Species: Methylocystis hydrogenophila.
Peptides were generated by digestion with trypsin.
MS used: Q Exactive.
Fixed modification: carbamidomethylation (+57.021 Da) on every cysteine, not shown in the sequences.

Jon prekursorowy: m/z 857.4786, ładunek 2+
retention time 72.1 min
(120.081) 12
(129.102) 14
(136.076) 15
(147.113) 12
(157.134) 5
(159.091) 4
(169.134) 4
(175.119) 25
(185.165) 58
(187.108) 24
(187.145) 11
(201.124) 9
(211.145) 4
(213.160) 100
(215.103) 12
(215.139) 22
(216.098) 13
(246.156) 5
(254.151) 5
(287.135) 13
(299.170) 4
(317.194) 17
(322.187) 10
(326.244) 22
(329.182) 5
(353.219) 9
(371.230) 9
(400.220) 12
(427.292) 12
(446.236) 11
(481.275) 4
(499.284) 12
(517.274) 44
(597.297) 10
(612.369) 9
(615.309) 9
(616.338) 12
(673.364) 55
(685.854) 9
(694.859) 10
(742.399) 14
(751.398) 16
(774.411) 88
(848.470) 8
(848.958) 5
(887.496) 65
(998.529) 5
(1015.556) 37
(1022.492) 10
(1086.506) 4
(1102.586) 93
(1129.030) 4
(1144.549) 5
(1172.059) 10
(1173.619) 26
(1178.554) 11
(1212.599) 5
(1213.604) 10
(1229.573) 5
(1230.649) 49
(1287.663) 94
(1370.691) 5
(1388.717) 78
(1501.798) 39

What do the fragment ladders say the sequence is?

The precursor appears at m/z 857.4786 with charge 2+; its neutral mass is 1712.943 Da.

y series (read from the C-terminus; start 19.018, water plus a proton):
y1 175.119: +156.101 = R
y2 246.156: +71.037 = A
y3 317.194: +71.038 = A
y4 446.236: +129.042 = E
y5 517.274: +71.038 = A
y6 616.338: +99.064 = V
y7 673.364: +57.026 = G
y8 774.411: +101.047 = T
y9 887.496: +113.085 = L/I
y10 1015.556: +128.060 = Q
y11 1102.586: +87.030 = S
y12 1173.619: +71.033 = A
y13 1230.649: +57.030 = G
y14 1287.663: +57.014 = G
y15 1388.717: +101.054 = T
y16 1501.798: +113.081 = L/I
Remaining mass between the last y ion and MH+: 212.15 = a gap that fits L/I + V (order open)

The b ladder begins at 1.007 (a proton) and is read from the N-terminus:
b2 213.160: +212.153 = a gap that fits L/I + V (order open)
b3 326.244: +113.084 = L/I
b4 427.292: +101.048 = T
b ion 612.369: +185.077 = a gap that fits A + N, or G + Q (order open)

Putting the steps together: [212.153 Da]LTGGASQLTGVAEAAR. This is not a full sequence. Read L as L or I.

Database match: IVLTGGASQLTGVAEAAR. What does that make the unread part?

IV weighs 212.152, for the gap of 212.153.
Calculated mass 1712.942 Da; observed 1712.943 Da.

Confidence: 99%
Assigned peaks: {"175.119": "y1+", "185.165": "a2+", "187.145": "internal LT-CO", "213.160": "b2+", "215.139": "internal LT", "216.098": "internal SQ", "246.156": "y2+", "287.135": "internal ASQ", "317.194": "y3+", "326.244": "b3+", "329.182": "internal SQL", "371.230": "internal VLTG", "400.220": "internal ASQL", "427.292": "b4+", "446.236": "y4+", "517.274": "y5+", "612.369": "b7+", "616.338": "y6+", "673.364": "y7+", "685.854": "y15-H2O++", "694.859": "y15++", "742.399": "y16-H2O++", "751.398": "y16++", "774.411": "y8+", "848.470": "parent-H2O++", "848.958": "parent-NH3++", "887.496": "y9+", "998.529": "y10-NH3+", "1015.556": "y10+", "1102.586": "y11+", "1173.619": "y12+", "1230.649": "y13+", "1287.663": "y14+", "1388.717": "y15+", "1501.798": "y16+"}